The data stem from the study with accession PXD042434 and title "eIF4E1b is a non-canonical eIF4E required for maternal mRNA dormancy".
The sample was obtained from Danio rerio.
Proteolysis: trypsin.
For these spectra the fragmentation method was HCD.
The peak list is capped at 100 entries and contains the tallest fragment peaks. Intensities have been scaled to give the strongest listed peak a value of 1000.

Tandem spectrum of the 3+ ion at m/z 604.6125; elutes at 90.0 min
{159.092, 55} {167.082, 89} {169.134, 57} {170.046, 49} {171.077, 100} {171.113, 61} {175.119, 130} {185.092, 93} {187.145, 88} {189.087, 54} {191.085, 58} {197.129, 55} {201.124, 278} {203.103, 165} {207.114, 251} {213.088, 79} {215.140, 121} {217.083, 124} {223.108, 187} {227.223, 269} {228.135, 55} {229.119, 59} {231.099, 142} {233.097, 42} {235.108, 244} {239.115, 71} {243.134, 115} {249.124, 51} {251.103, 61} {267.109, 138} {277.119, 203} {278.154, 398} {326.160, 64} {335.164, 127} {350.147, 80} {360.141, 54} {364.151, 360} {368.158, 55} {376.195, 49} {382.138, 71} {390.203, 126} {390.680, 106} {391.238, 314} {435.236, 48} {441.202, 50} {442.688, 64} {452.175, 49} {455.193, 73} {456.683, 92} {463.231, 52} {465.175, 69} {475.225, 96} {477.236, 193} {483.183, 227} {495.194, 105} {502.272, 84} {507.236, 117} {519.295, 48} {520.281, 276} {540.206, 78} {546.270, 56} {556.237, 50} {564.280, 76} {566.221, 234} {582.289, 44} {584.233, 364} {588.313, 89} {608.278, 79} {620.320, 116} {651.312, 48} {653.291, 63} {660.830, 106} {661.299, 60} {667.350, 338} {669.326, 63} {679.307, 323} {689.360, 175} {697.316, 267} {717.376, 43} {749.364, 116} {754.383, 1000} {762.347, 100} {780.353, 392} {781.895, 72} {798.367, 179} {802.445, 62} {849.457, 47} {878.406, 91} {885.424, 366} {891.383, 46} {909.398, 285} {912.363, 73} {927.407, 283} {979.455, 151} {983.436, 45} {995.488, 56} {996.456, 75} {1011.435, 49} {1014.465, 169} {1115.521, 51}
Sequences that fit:
1) TDEHTLTEMSFELMK (prob. 99%)
Modifications: none
Calculated monoisotopic mass: 1810.8117 Da
Precursor error: +2.2 ppm
Share of listed intensity explained: 67%
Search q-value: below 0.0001
Taxon: Danio rerio
Observed mass: 1810.816 Da
Residues whose order the peaks leave open: T1-D2, E3-H4, M14-K15
Marked peaks:
* 187.15 = int(TL-CO)
* 189.09 = a2
* 197.13 = int(TL-H2O)
* 203.10 = int(TE-CO)
* 207.11 = int(SF-CO)
* 213.09 = int(TE-H2O)
* 215.14 = int(TL)
* 217.08 = b2
* 231.10 = int(TE)
* 235.11 = int(SF)
* 239.12 = int(HT)
* 243.13 = int(EL)
* 249.12 = int(FE-CO)
* 267.11 = int(EH)
* 277.12 = int(FE)
* 278.15 = y2
* 350.15 = int(EHT-H2O)
* 364.15 = int(SFE)
* 368.16 = int(EHT)
* 382.14 = int(DEH)
* 390.20 = int(FEL)
* 390.68 = b7-H2O++
* 391.24 = y3
* 455.19 = a4
* 465.18 = b4-H2O
* 475.23 = int(LTEM)
* 477.24 = int(SFEL)
* 483.18 = b4
* 495.19 = int(EMSF)
* 502.27 = y4-H2O
* 520.28 = y4
* 556.24 = a5
* 566.22 = b5-H2O
* 584.23 = b5
* 667.35 = y5
* 669.33 = a6
* 679.31 = b6-H2O
* 697.32 = b6
* 754.38 = y6
* 780.35 = b7-H2O
* 798.37 = b7
* 885.42 = y7
* 909.40 = b8-H2O
* 927.41 = b8
* 996.46 = y8-H2O
* 1014.47 = y8
* 1115.52 = y9